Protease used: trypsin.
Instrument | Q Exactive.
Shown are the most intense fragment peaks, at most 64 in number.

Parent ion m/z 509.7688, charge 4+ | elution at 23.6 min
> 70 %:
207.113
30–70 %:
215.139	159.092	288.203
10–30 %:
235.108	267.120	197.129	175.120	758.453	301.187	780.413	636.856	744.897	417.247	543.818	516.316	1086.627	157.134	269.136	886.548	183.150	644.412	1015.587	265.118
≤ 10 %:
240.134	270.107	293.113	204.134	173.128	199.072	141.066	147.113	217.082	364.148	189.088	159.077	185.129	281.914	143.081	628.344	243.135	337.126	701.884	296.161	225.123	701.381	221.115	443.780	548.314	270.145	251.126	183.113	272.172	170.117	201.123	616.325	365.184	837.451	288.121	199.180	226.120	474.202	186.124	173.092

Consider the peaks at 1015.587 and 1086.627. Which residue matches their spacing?
The gap amounts to 71.040; the matching residue is alanine (A) at residue mass 71.037.

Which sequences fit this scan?
AYEIASEWAEKNKVELR
Match confidence: 99%

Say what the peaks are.
141.066 is internal AS-H2O, 157.134 is internal IA-CO, 159.077 is internal AS, 159.092 is W immonium, 175.120 is y1, 185.129 is internal IA, 189.088 is internal SE-CO, 199.072 is internal SE-H2O, 207.113 is a2, 215.139 is internal EI-CO, 217.082 is internal SE, 225.123 is internal EI-H2O, 235.108 is b2, 243.135 is internal EI, 265.118 is internal YE-CO, 270.107 is internal ASE-H2O, 288.121 is internal ASE, 288.203 is y2, 293.113 is internal YE, 364.148 is b3, 417.247 is y3, 443.780 is y7^2+, 474.202 is internal ASEW, 516.316 is y4, 543.818 is y9^2+, 628.344 is y10-NH3^2+, 636.856 is y10^2+, 644.412 is y5, 701.381 is y11^2+, 701.884 is y11^2+ isotope, 744.897 is y12^2+, 758.453 is y6, 780.413 is y13^2+, 886.548 is y7, 1015.587 is y8, 1086.627 is y9

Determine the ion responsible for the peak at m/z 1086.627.
At m/z 1086.627 the ion is y9, which denotes the last 9 residues (AEKNKVELR), charge 1+.